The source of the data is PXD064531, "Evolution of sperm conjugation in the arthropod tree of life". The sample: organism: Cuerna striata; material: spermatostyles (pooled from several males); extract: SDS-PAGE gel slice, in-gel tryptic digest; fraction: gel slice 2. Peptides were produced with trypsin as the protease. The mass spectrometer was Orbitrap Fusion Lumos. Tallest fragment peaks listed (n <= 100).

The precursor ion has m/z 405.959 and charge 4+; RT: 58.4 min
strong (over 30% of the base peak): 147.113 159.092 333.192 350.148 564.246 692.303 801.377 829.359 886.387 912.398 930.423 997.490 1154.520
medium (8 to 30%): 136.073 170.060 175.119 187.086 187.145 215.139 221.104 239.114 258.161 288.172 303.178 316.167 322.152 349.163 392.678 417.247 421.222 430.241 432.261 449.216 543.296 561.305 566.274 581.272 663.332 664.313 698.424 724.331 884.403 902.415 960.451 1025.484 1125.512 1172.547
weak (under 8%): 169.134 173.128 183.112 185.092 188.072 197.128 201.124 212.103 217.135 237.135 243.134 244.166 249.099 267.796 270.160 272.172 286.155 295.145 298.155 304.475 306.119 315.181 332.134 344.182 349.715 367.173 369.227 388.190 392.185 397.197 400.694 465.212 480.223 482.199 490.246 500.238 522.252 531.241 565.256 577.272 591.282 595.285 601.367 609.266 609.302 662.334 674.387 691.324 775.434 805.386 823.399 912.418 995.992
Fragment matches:
* 147.113 = y_1
* 333.192 = y_2
* 432.261 = y_3
* 561.305 = y_4
* 674.387 = y_5
* 775.434 = y_6
* 367.173 = b_3
* 581.272 = b_5
* 595.285 = b_10++
* 397.197 = b_10+++
* 315.181 = y_2-H2O
* 316.167 = y_2-NH3
* 543.296 = y_4-H2O
* 212.103 = b_2-H2O
* 349.163 = b_3-H2O
* 350.148 = b_3-NH3
* 449.216 = b_4-NH3
* 564.246 = b_5-NH3
* 691.324 = b_6-H2O
* 692.303 = b_6-NH3
* 829.359 = b_7-NH3
* 465.212 = b_8-H2O++
* 522.252 = b_9-NH3++
* 1172.547 = b_10-NH3
* 187.145 = TL-CO internal
* 197.128 = TL-H2O internal
* 215.139 = TL internal
* 221.104 = TH-H2O internal
* 237.135 = HV internal
* 239.114 = TH internal
* 243.134 = LE internal
* 258.161 = VW-CO internal
* 286.155 = VW internal
* 344.182 = TLE internal
* 480.223 = HVDQ internal
* 482.199 = DQHT internal
* 159.092 = imm(W)
Candidate peptides:
  QTHVDQHTLEVWK | secure
Molecular formula: C72H109N21O22
Monoisotopic mass: 1619.8056 Da
Matched intensity: 44%
Protein match: Uncharacterized protein (g.24733, A0A1B6GIP3)
Residues: 686-698
Observed mass: 1619.807 Da